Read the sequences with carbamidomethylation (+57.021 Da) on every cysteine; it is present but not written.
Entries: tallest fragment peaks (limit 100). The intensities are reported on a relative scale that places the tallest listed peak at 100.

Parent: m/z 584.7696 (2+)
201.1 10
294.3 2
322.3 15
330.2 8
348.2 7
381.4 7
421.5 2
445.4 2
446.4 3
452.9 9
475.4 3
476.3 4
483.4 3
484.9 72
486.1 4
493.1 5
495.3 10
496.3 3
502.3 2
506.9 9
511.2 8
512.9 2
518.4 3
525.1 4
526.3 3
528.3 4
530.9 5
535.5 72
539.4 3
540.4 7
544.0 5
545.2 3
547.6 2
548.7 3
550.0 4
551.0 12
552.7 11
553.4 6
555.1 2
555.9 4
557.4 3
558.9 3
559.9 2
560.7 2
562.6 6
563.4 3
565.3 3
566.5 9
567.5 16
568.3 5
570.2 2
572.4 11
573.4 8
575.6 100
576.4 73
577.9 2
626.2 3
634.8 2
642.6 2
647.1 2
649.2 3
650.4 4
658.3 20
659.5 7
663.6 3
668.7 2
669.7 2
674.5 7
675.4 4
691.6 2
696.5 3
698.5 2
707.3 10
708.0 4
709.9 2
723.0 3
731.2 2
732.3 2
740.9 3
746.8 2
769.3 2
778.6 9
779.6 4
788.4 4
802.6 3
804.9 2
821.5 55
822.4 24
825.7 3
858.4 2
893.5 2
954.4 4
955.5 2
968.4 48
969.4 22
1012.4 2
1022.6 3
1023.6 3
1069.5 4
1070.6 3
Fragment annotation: 294.3 is y2 +FK, 381.4 is y3 +S, 495.3 is y4 +N, 658.3 is y5 +Y, 821.5 is y6 +Y, 968.4 is y7 +M[Oxidation], 484.9 is y7(2+), 1069.5 is y8 +T, 535.5 is y8(2+), 201.1 is b2 +VT, 348.2 is b3 +M[Oxidation], 511.2 is b4 +Y, 788.4 is b6 +YN, 1022.6 is b8 +SF, 330.2 is b3-H2O, 858.4 is b7-NH3, 575.6 is prec-H2O(2+), 496.3 is y4 isotope, 659.5 is y5 isotope, 822.4 is y6 isotope, 969.4 is y7 isotope, 1070.6 is y8 isotope
Rank 1: VTM[Oxidation]YYNSFK, probability 0.99
PTMs: oxidation on M3; Elemental formula: C54H77N11O16S; Cleavages seen: 8 of 8; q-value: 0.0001; Observed mass: 1167.525 Da

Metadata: The sample was sourced from Magallana gigas. The sample: material: gill mitochondria; extract: phosphoprotein-enriched mitochondrial proteins. The sample was digested using trypsin. Fragment masses are of low resolution, good to about 0.5 m/z.